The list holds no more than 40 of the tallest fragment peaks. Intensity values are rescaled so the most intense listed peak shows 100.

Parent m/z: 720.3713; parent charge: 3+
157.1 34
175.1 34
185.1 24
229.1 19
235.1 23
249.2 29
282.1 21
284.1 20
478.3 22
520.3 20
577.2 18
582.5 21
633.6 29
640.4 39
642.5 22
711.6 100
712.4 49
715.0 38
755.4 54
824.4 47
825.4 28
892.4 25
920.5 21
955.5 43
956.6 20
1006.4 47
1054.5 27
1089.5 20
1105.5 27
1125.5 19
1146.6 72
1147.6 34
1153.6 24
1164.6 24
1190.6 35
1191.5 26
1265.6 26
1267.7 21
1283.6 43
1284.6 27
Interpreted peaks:
- y1, 185.1
- y2, 282.1
- b8++, 478.3
- b10++, 577.2
- y6, 640.4
- y7, 755.4
- b7, 824.4
- b7 isotope, 825.4
- y8, 892.4
- b8, 955.5
- b8 isotope, 956.6
- y9, 1006.4
- b9, 1054.5
- y10, 1105.5
- b10, 1153.6
- b11, 1267.7
Best candidate: R[Label:13C(6)15N(4)]LSSPC[Carbamidomethyl]IMVVNHDASSIPR[Label:13C(6)15N(4)], high, 99%
Modified residues: a heavy SILAC label on R1, carbamidomethylation on C6 and a heavy SILAC label on R19
Theoretical neutral mass: 2158.0890 Da
Precursor mass error: +1.4 ppm
Backbone bonds with an ion: 9 of 18
Protein match: RNA cytosine C(5)-methyltransferase NSUN2 (NSUN2, Q08J23)
Position in protein: 230-248
Order not fixed by the main ion series: R1-I7, A14-I17

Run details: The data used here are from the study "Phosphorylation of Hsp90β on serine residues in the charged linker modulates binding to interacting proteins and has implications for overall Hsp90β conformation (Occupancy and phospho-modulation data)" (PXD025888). The material is from Homo sapiens. Recorded on Orbitrap Fusion. Fragment tolerance: 0.5 m/z.